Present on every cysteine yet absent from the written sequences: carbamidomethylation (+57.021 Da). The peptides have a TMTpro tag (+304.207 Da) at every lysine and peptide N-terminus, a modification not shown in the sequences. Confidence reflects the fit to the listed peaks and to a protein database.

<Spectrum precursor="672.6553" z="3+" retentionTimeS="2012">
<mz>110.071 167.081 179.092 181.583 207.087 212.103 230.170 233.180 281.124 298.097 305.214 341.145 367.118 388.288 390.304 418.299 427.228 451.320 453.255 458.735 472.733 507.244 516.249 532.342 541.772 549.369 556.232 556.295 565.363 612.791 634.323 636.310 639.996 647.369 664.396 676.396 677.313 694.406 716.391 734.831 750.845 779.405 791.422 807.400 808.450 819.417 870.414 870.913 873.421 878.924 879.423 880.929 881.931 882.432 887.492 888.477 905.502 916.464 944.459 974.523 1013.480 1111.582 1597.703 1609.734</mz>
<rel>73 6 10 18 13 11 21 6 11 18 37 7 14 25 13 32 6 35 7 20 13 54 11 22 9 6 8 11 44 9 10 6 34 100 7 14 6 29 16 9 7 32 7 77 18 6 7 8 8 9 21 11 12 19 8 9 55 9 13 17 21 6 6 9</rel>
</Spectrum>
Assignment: INDCHS(+79.97)PNENK
Estimated confidence: 0.99
Elemental formula: C68[13C]14H133N20[15N]4O30PS | Error: +0.6 ppm | Share of listed intensity explained: 72% | Bonds covered: 10 of 10 | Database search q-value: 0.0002 | Source protein: non-specific serine/threonine protein kinase (PF3D7_0302100, O77306) | Position in protein: 395-405 | Taxon: Plasmodium falciparum
Fragment annotation: imm(H) = 110.071 | int PN = 212.103 | int CH = 298.097 | tag ion = 305.214 | int PNE = 341.145 | a1 = 390.304 | b1 = 418.299 | y1 = 451.320 | y5^2 = 453.255 | b5^2 = 472.733 | b6-H3PO4^2 = 507.244 | b2 = 532.342 | b6^2 = 556.232 | y7-H3PO4^2 = 556.295 | y2 = 565.363 | b8-H3PO4^2 = 612.791 | y8-H3PO4^2 = 636.310 | p-H3PO4^3 = 639.996 | b3 = 647.369 | y3-H2O = 676.396 | b9-H3PO4^2 = 677.313 | y3 = 694.406 | y10-H3PO4^2 = 750.845 | a4 = 779.405 | y4-NH3 = 791.422 | b4 = 807.400 | y4 = 808.450 | y5-H2O = 887.492 | y5-NH3 = 888.477 | y5 = 905.502 | a5 = 916.464 | b5 = 944.459 | y6-H3PO4 = 974.523 | b6-H3PO4 = 1013.480 | y7-H3PO4 = 1111.582

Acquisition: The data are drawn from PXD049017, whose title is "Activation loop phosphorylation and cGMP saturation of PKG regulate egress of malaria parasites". The sample was obtained from Plasmodium falciparum 3D7. Digestion protease: trypsin. The peptide ions were fragmented by HCD; the mass spectrometer was Orbitrap Eclipse.